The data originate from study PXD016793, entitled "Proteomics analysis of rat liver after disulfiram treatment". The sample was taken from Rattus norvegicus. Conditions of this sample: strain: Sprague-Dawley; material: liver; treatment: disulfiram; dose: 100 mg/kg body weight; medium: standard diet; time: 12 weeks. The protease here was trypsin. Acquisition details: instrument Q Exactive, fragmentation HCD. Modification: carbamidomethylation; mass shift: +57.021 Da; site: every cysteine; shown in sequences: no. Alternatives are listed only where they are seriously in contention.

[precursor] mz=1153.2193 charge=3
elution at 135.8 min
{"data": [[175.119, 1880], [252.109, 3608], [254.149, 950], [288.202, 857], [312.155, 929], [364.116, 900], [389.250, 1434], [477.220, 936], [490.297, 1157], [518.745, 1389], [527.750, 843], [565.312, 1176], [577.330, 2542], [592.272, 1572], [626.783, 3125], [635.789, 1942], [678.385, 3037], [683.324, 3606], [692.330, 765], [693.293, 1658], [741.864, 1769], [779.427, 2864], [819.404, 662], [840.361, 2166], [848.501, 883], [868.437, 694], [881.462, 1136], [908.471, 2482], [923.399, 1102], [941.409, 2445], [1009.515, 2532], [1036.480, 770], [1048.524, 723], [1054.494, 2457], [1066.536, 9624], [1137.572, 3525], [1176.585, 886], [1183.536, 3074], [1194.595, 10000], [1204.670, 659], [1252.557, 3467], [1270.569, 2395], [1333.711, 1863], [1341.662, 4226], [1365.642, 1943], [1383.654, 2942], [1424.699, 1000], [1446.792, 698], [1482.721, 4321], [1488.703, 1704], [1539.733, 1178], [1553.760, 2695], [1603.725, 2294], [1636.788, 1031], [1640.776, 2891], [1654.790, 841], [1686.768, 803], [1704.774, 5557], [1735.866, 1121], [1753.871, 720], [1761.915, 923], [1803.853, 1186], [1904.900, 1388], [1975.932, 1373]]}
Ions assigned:
- y1 +R, 175.119
- y2 +L, 288.202
- y3 +T, 389.250
- y4 +T, 490.297
- y5 +S, 577.330
- y7 +TT, 779.427
- y8 +E, 908.471
- y9 +T, 1009.515
- y10 +G, 1066.536
- y11 +A, 1137.572
- y12 +G, 1194.595
- y13 +F, 1341.662
- y14 +M[Oxidation], 1488.703
- y15 +D, 1603.725
- y16 +T, 1704.774
- y17 +V, 1803.853
- y18 +T, 1904.900
- y19 +A, 1975.932
- b2 +HN, 252.109
- b4 +PQ, 477.220
- b6 +SE, 693.293
- b7 +F, 840.361
- b8 +T, 941.409
- b9 +L, 1054.494
- b9++, 527.750
- b10 +E, 1183.536
- b10++, 592.272
- b11 +S, 1270.569
- b11++, 635.789
- b12 +L, 1383.654
- b12++, 692.330
- b13 +V, 1482.721
- b13++, 741.864
- b14 +A, 1553.760
- b16 +TV, 1753.871
- y10-H2O, 1048.524
- y12-H2O, 1176.585
- y14-CH4SO, 1424.699
- y15-CH4SO, 1539.733
- y16-CH4SO, 1640.776
- y16-H2O, 1686.768
- b8-H2O, 923.399
- b9-H2O, 1036.480
- b9-H2O++, 518.745
- b11-H2O, 1252.557
- b11-H2O++, 626.783
- b12-H2O, 1365.642
- b12-H2O++, 683.324
- b15-H2O, 1636.788
- b16-H2O, 1735.866
- b16-H2O++, 868.437
- int. TDM[Oxidation], 364.116
Leading candidate: HNPQSEFTLESLVATVTDM[Oxidation]FGAGTETTSTTLR
How sure: confident, 99%
Mods: oxidation on M19
Precursor mass error: +0.2 ppm
Intensity explained: 90%
From protein: Cytochrome P450 2C11 (Cyp2c11, P08683)
Residues: 276-307
Protein's organism: Rattus norvegicus
Observed mass: 3456.636 Da
Residues the ladder does not order: H1-N2, P3-Q4, S5-E6